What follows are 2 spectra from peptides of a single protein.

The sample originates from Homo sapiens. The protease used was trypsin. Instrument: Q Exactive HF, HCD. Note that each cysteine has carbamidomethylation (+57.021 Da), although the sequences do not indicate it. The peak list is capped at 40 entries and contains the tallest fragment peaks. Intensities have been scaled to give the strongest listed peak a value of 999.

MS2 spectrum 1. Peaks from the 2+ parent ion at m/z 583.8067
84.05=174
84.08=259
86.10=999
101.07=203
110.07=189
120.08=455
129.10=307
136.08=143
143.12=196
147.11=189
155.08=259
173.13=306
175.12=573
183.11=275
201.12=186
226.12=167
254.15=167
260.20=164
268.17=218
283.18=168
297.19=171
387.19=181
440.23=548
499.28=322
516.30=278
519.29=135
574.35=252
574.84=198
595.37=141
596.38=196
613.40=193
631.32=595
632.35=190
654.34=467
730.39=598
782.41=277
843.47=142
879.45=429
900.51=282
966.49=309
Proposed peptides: {"VTSPQGFQFR": "99%"}
Annotation: {"175.12": "y1", "654.34": "y5", "782.41": "y6", "879.45": "y7", "440.23": "y7++", "966.49": "y8", "201.12": "b2", "183.11": "b2-H2O", "173.13": "a2", "84.05": "immonium Q-NH3", "101.07": "immonium Q", "120.08": "immonium F"}

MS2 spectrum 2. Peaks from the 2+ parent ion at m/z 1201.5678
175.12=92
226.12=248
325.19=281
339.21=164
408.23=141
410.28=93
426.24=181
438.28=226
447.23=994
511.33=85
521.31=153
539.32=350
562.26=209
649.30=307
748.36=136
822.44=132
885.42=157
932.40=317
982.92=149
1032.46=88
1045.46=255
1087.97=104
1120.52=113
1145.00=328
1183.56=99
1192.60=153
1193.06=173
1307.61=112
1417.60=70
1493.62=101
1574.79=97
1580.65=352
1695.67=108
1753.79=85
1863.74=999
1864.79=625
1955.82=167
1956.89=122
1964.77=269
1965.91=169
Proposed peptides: {"IPQVTPADSGEYVCHVSN(deam)GAGSR": "99%"}
Annotation: {"175.12": "y1", "447.23": "y5", "562.26": "y6", "649.30": "y7", "748.36": "y8", "885.42": "y9", "1045.46": "y10", "1307.61": "y12", "1493.62": "y14", "1580.65": "y15", "1695.67": "y16", "932.40": "y18++", "982.92": "y19++", "1032.46": "y20++", "1145.00": "y22++", "339.21": "b3", "438.28": "b4", "539.32": "b5", "822.44": "b8", "1753.79": "b16", "1087.97": "y21-NH3++", "521.31": "b5-H2O", "410.28": "a4", "1193.06": "parent-NH3++", "226.12": "internal PQ", "325.19": "internal PQV", "426.24": "internal PQVT"}

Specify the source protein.
Basement membrane-specific heparan sulfate proteoglycan core protein (HSPG2, P98160).